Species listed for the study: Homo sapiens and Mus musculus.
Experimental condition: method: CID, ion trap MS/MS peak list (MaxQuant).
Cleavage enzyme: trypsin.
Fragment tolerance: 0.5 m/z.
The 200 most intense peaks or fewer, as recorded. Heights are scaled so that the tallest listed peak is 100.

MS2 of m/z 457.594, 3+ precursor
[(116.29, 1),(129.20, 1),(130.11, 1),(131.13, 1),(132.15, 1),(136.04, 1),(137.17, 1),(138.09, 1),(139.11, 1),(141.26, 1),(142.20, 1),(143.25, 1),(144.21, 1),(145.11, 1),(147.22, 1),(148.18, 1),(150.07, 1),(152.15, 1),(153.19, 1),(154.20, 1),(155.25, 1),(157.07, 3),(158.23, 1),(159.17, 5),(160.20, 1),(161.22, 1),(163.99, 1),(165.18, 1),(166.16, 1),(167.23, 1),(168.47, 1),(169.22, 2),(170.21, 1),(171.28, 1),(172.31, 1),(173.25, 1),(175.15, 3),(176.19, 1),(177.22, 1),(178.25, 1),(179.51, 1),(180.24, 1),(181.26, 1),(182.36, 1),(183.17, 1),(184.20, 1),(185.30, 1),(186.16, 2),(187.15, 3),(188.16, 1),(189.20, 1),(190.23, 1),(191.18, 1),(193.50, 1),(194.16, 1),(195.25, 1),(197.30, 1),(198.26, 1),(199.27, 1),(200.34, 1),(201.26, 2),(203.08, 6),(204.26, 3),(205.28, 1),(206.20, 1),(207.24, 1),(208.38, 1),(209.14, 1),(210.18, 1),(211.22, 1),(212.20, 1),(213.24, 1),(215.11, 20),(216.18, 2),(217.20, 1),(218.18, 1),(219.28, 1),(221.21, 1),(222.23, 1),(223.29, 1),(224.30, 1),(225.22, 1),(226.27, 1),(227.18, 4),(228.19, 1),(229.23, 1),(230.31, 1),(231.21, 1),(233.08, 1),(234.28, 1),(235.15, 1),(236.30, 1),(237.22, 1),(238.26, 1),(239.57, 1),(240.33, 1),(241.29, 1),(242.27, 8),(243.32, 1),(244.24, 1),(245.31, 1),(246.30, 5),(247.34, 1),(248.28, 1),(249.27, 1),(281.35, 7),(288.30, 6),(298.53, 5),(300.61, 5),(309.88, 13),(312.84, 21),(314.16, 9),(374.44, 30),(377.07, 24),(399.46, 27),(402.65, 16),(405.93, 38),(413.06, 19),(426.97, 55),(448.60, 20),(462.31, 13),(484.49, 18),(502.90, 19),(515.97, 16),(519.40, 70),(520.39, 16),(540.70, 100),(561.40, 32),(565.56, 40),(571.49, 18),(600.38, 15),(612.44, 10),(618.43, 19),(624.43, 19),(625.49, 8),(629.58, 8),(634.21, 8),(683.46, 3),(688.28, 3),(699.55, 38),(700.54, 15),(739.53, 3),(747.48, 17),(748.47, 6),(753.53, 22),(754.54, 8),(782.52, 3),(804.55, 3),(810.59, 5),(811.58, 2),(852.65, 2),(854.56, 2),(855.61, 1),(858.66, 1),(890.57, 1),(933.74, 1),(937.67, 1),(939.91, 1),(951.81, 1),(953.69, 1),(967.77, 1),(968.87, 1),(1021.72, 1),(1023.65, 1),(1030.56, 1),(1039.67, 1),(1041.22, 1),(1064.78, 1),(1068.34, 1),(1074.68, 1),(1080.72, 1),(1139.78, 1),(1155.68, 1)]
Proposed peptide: unassigned
Precursor neutral mass: 1369.760 Da